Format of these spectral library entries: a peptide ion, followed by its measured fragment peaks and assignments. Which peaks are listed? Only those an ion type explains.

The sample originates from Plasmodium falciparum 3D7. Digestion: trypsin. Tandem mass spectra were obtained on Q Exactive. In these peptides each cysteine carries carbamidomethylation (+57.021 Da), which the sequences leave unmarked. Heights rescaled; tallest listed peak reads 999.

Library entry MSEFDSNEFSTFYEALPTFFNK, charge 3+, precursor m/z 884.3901
191.085 42 a2
199.071 33 internal SE-H2O
199.108 111 internal PT
201.069 55 b2-H2O
201.087 44 internal EA
217.082 54 internal SE
219.080 56 b2
221.128 84 internal TF-CO
244.093 36 internal NE
244.129 54 y2-NH3
249.124 83 internal TF
261.156 175 y2
262.118 36 internal FN
265.118 102 internal YE-CO
283.144 127 internal FY-CO
293.113 219 internal YE
311.138 60 internal FY
328.165 158 internal PTF-H2O
330.112 114 b3-H2O
346.176 149 internal PTF
348.122 66 b3
364.150 158 internal SEF
391.161 34 internal NEF
408.224 212 y3
440.181 37 internal FYE
446.151 32 internal DSNE
493.245 81 internal PTFF
555.292 146 y4
607.285 54 internal PTFFN
610.216 56 b5
656.344 67 y5
735.381 66 y6-H2O
753.392 999 y6
866.476 170 y7
922.326 46 b8-H2O
937.513 176 y8
940.334 160 b8
1066.557 115 y9
1087.399 53 b9
1229.617 147 y10
1257.474 77 b11-H2O
1275.484 36 b11
Reliability: secure, 99%